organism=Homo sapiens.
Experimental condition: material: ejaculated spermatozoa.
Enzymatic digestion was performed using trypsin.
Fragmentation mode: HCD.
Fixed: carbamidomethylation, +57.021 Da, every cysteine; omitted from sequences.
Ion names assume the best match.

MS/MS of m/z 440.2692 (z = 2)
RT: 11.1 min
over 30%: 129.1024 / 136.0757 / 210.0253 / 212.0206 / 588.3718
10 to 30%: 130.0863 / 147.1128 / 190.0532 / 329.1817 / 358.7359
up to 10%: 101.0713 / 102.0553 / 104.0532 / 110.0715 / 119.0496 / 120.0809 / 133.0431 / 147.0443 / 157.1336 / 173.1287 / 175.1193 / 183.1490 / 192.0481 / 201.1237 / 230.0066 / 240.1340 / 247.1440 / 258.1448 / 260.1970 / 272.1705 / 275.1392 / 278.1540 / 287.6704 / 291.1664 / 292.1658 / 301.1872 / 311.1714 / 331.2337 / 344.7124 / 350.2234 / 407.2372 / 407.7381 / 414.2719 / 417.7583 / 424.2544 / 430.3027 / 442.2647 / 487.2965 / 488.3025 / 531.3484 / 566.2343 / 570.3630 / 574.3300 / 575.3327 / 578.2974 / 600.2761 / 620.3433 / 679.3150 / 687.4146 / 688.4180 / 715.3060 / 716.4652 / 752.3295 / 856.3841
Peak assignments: 147.1128 -> y1, 260.1970 -> y2, 331.2337 -> y3, 430.3027 -> y4, 531.3484 -> y5, 588.3718 -> y6, 716.4652 -> y7, 358.7359 -> y7++, 292.1658 -> b2, 620.3433 -> b6, 129.1024 -> y1-H2O, 130.0863 -> y1-NH3, 570.3630 -> y6-H2O, 350.2234 -> y7-NH3++, 275.1392 -> b2-NH3, 240.1340 -> internal GTV-H2O, 258.1448 -> internal GTV, 329.1817 -> internal GTVA, 136.0757 -> immonium Y
First choice: YKGTVAIK
Match confidence: 0.99
Molecular formula: C41H70N10O11
Calculated monoisotopic mass: 878.5226 Da
Matched intensity: 59%
Source protein: Testis-specific serine/threonine-protein kinase 6 (TSSK6, Q9BXA6)
Residues: 34-41
Taxon: Homo sapiens
Neutral mass: 878.524 Da
Residues whose order the peaks leave open: none